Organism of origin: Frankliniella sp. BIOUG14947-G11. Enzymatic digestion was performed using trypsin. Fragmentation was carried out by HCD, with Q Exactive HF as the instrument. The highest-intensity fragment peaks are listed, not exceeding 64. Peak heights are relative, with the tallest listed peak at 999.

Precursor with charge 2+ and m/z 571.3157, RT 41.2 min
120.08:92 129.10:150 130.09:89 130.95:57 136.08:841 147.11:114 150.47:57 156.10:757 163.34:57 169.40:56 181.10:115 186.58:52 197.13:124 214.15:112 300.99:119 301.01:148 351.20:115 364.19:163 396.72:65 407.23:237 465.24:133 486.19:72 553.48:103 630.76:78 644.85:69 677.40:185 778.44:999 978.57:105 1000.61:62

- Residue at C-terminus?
  Lysine [K].

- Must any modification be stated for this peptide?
  Yes: lactylation on K2.

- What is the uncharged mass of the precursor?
  Computed: 1140.617 Da. Method: (m/z − 1.00728) × 2.

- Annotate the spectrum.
  778.44 = y7+; 136.08 = Imm-Y; 677.40 = b5+; 364.19 = b2+; 129.10 = y1-H2O+; 465.24 = b3+; 351.20 = y3+; 147.11 = y1+; 978.57 = y8+; 120.08 = Imm-F; 130.09 = y1-NH3+

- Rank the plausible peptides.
  YK[Lactyl]TLVNGFK
Match probability: 90%

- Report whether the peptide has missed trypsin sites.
  None.

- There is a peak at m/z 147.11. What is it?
  m/z 147.11 is labelled y1+, which refers to the last residue (K), charge 1+.

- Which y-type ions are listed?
  y1, y3, y7 and y8.